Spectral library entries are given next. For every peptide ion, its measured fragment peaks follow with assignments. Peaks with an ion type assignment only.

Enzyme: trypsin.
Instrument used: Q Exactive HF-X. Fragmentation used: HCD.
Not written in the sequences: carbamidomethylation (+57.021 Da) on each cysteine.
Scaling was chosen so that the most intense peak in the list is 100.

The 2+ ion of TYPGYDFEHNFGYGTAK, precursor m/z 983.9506
120.083 17 Imm-F
129.104 5 y1-18
136.078 25 Imm-Y
147.114 5 y1
218.152 4 y2
237.127 29 a2
265.123 7 b2
318.148 3 int(YPG)
376.224 5 y4
433.177 11 int(PGYD)
596.314 6 y6
709.293 3 int(PGYDFE)
743.375 3 y7
774.850 3 y13^2+
842.886 8 y15-18^2+
851.891 100 y15^2+
857.429 7 y8
933.422 4 y16^2+
994.483 7 y9
1123.535 4 y10
1270.601 5 y11
1385.639 5 y12
1702.775 6 y15
Posterior probability: 0.99

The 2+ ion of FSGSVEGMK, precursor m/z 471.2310
102.057 12 Imm-E
120.083 100 Imm-F
129.104 14 y1-18
130.089 5 y1-17
147.115 9 y1
201.126 8 int(VE-28)
207.116 29 a2
229.122 3 int(VE)
235.111 8 b2
261.131 2 y2-17
278.158 2 y2
335.179 11 y3
464.225 7 y4
563.293 3 y5
650.326 3 y6
707.349 30 y7
776.370 3 y8-18
794.382 31 y8
Posterior probability: 0.99

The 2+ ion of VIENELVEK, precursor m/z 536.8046
102.057 3 Imm-E
129.104 27 y1-18
130.088 14 y1-17
147.115 27 y1
185.168 100 a2
213.163 25 b2
215.142 6 int(IE-28)
243.137 7 int(IE)
244.096 5 int(EN)
258.148 7 y2-18
276.159 10 y2
355.130 6 int(ENE-18)
357.181 6 int(IEN)
373.140 10 int(ENE)
375.229 12 y3
456.251 3 b4
488.315 8 y4
617.360 4 y5
731.404 17 y6
842.435 10 y7-18
860.448 66 y7
973.533 13 y8
Posterior probability: 0.99

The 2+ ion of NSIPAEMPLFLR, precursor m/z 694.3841
120.083 4 Imm-F
141.104 6 int(PA-28)
169.100 8 int(PA)
174.090 7 a2
175.122 3 y1
184.074 9 b2-18
202.085 27 b2
211.148 1 int(IP)
287.175 2 a3
297.160 26 b3-18
298.142 15 b3-17
315.171 29 b3
429.187 4 int(PAEM)
435.278 1 y3
537.302 16 y9^2+
593.845 1 y10^2+
628.390 2 y5-17
645.417 17 y5
776.460 10 y6
905.504 9 y7
976.544 9 y8
1056.566 2 y9-17
1073.596 100 y9
1186.678 1 y10
Posterior probability: 0.99